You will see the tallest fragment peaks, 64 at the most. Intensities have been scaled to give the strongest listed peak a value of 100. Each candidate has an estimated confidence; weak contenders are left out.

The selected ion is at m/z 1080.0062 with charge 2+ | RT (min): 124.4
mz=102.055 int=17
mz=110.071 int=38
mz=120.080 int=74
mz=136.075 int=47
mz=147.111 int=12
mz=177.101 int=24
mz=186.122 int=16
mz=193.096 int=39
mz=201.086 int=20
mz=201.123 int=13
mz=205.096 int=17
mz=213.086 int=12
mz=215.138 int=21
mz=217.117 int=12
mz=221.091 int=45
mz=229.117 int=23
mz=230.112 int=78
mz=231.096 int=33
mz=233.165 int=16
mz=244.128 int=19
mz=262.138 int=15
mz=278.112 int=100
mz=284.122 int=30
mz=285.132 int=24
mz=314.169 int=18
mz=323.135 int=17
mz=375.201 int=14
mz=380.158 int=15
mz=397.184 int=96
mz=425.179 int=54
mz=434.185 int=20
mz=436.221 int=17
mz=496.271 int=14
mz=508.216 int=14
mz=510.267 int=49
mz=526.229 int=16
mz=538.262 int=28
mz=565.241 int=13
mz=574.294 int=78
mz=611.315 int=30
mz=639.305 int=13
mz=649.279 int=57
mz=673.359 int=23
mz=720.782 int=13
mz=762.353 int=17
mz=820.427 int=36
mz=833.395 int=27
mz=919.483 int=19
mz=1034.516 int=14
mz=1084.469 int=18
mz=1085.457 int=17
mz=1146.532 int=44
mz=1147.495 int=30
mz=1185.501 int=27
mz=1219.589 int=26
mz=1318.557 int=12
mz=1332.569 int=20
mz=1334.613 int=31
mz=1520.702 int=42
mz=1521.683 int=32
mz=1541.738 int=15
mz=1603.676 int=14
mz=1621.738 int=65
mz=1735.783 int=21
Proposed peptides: {"GYGFITGEDGQDVFVHFSAI": 0.99}
PTMs: none | Chemical formula: C100H139N23O31 | Calculated monoisotopic mass: 2158.0007 Da | Mass error: -1.3 ppm | Intensity explained: 56% | Bond coverage: 12 of 19 | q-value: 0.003 | Source protein: Cold-shock protein (GXM18_07700, A0ABX6J5K1) | Neutral mass: 2157.998 Da | Cleavage: one end was not made by the enzyme | Order taken from the database: G1-Y2, G7-E8, G10-Q11, H16-I20
Interpreted peaks:
102.06,imm(E)
110.07,imm(H)
120.08,imm(F)
136.08,imm(Y)
177.10,int(GF-28)
193.10,a2
205.10,int(GF)
215.14,int(IT)
221.09,b2
278.11,b3
285.13,int(HF)
397.18,a4
425.18,b4
510.27,a5
538.26,b5
574.29,y5
611.32,a6
639.31,b6
673.36,y6
820.43,y7
919.48,y8
1034.52,y9
1219.59,y11
1334.61,y12
1520.70,y14
1621.74,y15

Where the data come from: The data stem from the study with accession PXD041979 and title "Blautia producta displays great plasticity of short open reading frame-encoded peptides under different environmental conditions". The analysed material came from Blautia producta ATCC 27340 = DSM 2950. Conditions of this sample: strain: DSM 2950; genome: CP039126; material: cells; time: exponential phase; medium: YCFA; extract: low-molecular-weight fraction, basic depletion (ACN/TEAB). Cleavage enzyme: trypsin. Which fragmentation method? HCD.